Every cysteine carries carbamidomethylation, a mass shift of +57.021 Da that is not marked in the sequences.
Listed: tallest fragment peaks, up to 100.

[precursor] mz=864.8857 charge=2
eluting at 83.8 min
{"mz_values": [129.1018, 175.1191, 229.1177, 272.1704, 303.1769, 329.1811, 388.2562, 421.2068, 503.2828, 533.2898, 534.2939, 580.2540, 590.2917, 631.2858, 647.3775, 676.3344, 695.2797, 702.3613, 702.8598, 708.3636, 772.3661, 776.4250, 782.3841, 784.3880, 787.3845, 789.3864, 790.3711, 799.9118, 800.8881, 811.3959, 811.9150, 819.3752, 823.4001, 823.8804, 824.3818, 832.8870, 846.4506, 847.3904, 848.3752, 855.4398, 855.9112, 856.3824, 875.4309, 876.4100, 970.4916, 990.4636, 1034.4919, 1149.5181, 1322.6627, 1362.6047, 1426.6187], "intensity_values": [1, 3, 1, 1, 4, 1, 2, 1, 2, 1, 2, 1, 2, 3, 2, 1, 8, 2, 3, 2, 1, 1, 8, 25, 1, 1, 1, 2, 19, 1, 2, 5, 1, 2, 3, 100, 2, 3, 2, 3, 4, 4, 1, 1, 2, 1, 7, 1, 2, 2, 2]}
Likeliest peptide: M(ox)RFEDASSPLM(ox)EQR
Estimated probability: 90%
Modifications: oxidation on M1 and oxidation on M11
Calculated monoisotopic mass: 1727.7607 Da
Precursor error: -2.2 ppm
Matched intensity: 52%
Cleavages seen: 5 of 13
Residues whose order the peaks leave open: M1-E4, A6-S8, P9-E12
Fragment ions:
m/z 175.1191: y1 +R
m/z 303.1769: y2 +Q
m/z 789.3864: y6
m/z 1034.4919: y9 +ASS
m/z 1149.5181: y10 +D
m/z 580.2540: b4
m/z 695.2797: b5 +D
m/z 772.3661: y6-NH3
m/z 970.4916: y9-CH4SO
m/z 631.2858: b5-CH4SO
m/z 1362.6047: b12-CH4SO
m/z 832.8870: p-CH4SO++

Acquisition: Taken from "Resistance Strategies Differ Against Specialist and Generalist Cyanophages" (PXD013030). Sample details: organism: Synechococcus; treatment: cyanophage infection. Peptides were generated by digestion with trypsin. Acquisition details: instrument Q Exactive, fragmentation HCD.